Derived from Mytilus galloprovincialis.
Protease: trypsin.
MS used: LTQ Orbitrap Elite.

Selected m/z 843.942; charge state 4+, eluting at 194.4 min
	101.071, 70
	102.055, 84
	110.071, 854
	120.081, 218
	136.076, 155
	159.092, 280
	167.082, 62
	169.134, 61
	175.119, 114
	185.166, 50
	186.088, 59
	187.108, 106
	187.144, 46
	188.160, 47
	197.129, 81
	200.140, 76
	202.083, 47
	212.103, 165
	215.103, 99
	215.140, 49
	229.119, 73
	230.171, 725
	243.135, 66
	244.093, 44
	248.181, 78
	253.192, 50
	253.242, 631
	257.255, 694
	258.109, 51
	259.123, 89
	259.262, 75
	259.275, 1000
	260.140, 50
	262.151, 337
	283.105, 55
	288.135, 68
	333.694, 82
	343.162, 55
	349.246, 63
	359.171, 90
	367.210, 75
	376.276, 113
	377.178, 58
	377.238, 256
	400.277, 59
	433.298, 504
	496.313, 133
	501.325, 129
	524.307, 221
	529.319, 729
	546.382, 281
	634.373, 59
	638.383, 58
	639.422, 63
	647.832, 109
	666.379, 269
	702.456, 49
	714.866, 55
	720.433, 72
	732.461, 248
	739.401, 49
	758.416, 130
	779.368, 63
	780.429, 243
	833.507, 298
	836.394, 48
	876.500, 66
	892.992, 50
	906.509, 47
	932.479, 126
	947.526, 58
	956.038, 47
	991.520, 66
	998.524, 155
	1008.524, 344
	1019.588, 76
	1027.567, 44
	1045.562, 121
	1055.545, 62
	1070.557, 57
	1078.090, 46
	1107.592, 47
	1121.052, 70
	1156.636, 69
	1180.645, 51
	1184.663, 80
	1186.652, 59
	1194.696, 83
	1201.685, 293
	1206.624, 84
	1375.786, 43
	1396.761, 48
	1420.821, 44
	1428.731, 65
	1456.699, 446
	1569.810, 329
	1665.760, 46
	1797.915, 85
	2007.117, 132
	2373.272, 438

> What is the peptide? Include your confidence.
[TMT6plex]-K[TMT6plex]DMNSGDSYIIDNGSQGLWTWIGK[TMT6plex]
Estimated probability: 99%

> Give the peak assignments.
ion	m/z
y1	376.276
y2	433.298
y3	546.382
y4	732.461
y6	1019.588
b2	702.456
b3	833.507
b4	947.526
b7	1206.624
b9	1456.699
b10	1569.810
b12	1797.915
b17(2+)	1121.052
a9	1428.731
internal IDN	343.162
Imm-Q	101.071
Imm-Y	136.076
Imm-W	159.092
cleaved tag	230.171

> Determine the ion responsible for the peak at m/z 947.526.
The peak at m/z 947.526 belongs to b4, i.e. the first 4 residues (KDMN), charge 1+.

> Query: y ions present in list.
y1, y2, y3, y4 and y6.

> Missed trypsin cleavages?
1: after K1.